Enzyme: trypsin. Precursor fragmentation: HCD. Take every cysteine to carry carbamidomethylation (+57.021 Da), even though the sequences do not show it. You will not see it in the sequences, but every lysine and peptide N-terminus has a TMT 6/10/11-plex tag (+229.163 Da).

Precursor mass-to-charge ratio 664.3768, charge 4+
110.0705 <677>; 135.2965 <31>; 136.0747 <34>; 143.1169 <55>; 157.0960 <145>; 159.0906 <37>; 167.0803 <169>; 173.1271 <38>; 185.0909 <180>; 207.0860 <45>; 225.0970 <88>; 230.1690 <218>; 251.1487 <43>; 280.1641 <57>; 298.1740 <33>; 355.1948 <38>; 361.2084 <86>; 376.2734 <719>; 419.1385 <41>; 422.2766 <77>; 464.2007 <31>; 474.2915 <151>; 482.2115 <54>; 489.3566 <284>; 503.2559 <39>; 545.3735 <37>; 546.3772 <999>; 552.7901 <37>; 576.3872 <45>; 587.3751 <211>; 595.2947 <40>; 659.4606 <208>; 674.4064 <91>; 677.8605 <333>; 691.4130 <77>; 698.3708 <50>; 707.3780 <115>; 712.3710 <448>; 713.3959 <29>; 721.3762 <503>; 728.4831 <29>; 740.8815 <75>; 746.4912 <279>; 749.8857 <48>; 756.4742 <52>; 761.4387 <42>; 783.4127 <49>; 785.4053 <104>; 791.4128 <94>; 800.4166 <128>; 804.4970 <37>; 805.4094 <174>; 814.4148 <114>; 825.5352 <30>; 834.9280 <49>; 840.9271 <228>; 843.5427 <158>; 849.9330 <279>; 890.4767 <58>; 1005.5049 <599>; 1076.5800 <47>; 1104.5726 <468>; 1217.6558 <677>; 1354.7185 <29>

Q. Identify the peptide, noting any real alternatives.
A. MLISSEDVLHSWAIPSLGLK
Certainty: high

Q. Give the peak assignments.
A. 110.0705 Imm-H | 157.0960 int PS-CO | 159.0906 Imm-W | 167.0803 int PS-H2O | 185.0909 int PS | 207.0860 int HS-H2O | 225.0970 int HS | 230.1690 tag ion | 251.1487 int LH | 280.1641 int IPS-H2O | 298.1740 int IPS | 355.1948 int PSLG | 361.2084 b1 | 376.2734 y1 | 419.1385 int SSED | 422.2766 y6²⁺ | 474.2915 b2 | 482.2115 int HSWA | 489.3566 y2 | 546.3772 y3 | 587.3751 b3 | 659.4606 y4 | 674.4064 b4 | 677.8605 b10²⁺ | 712.3710 b11-H2O²⁺ | 721.3762 b11²⁺ | 728.4831 y5-H2O | 746.4912 y5 | 761.4387 b5 | 805.4094 b12-H2O²⁺ | 814.4148 b12²⁺ | 825.5352 y6-H2O | 840.9271 b13-H2O²⁺ | 843.5427 y6 | 849.9330 b13²⁺ | 890.4767 b6 | 1005.5049 b7 | 1076.5800 a8 | 1104.5726 b8 | 1217.6558 b9 | 1354.7185 b10

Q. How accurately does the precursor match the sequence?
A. The error is -5.2 ppm, given a calculated m/z of 664.3802.